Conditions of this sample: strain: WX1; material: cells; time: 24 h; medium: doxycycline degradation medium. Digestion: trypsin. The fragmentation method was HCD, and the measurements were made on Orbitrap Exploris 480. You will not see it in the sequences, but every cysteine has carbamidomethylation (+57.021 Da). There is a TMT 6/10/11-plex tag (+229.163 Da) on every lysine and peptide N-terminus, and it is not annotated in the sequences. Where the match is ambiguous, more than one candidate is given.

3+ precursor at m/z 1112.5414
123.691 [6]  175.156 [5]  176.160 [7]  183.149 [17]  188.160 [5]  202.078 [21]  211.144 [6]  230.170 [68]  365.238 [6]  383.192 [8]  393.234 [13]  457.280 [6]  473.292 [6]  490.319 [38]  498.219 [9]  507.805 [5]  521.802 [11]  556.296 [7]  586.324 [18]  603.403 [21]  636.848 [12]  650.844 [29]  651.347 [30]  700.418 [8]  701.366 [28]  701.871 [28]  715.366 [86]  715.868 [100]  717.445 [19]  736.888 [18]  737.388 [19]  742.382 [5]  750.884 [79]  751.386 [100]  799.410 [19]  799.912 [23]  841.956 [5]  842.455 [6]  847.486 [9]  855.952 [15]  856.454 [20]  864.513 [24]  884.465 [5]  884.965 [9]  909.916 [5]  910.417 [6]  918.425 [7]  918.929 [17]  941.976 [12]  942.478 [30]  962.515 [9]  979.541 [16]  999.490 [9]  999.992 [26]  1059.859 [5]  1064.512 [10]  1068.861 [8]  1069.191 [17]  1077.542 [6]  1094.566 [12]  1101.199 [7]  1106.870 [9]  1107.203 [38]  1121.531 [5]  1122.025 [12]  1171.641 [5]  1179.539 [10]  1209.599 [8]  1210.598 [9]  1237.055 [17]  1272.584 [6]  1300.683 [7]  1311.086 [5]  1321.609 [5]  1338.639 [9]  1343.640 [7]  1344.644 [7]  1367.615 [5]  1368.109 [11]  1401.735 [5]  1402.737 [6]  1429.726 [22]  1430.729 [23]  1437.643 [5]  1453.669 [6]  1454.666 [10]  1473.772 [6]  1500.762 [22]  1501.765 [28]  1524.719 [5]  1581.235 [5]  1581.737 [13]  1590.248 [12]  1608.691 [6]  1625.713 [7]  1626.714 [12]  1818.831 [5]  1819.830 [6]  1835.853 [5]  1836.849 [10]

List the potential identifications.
{"YYKEEEEAPLGDDEDDDFNLKN": "99%"}

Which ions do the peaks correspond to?
715.868 b7++ 13C, 751.386 b8++ 13C, 715.366 b7++, 750.884 b8++, 230.170 intact tag, 490.319 y2, 651.347 b6++ 13C, 650.844 b6++, 1501.765 b8 13C, 864.513 y5, 1430.729 b7 13C, 799.912 b9++ 13C, 1500.762 b8, 1429.726 b7, 603.403 y3, 856.454 b10++ 13C, 717.445 y4, 799.410 b9++, 586.324 b5++, 979.541 y6, 855.952 b10++, 393.234 b1, 941.976 b12++, 1122.025 b15++ 13C, 1626.714 y12 13C, 1094.566 y7, 521.802 b4++, 1836.849 y14 13C, 1454.666 y10 13C, 999.490 b13++, 847.486 y5-NH3, 1338.639 y9, 1106.870 precursor-NH3+++, 962.515 y6-NH3, 884.965 b11++ 13C, 498.219 internal PLGDD, 1210.598 y8 13C, 383.192 internal PLGD, 1209.599 y8, 700.418 y4-NH3, 1625.713 y12, 1300.683 b6, 918.425 y14++, 556.296 b2, 365.238 a1, 1819.830 y14-NH3 13C, 1608.691 y12-NH3, 910.417 y14-NH3++ 13C, 1077.542 y7-NH3, 1453.669 y10, 473.292 y2-NH3, 1402.737 a7 13C, 457.280 b3++, 1321.609 y9-NH3, 1171.641 b5, 1401.735 a7, 1835.853 y14, 1121.531 b15++, 909.916 y14-NH3++, 884.465 b11++, 1818.831 y14-NH3

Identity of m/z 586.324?
The m/z 586.324 peak is b5++, meaning the first 5 residues (YYKEE), charge 2+.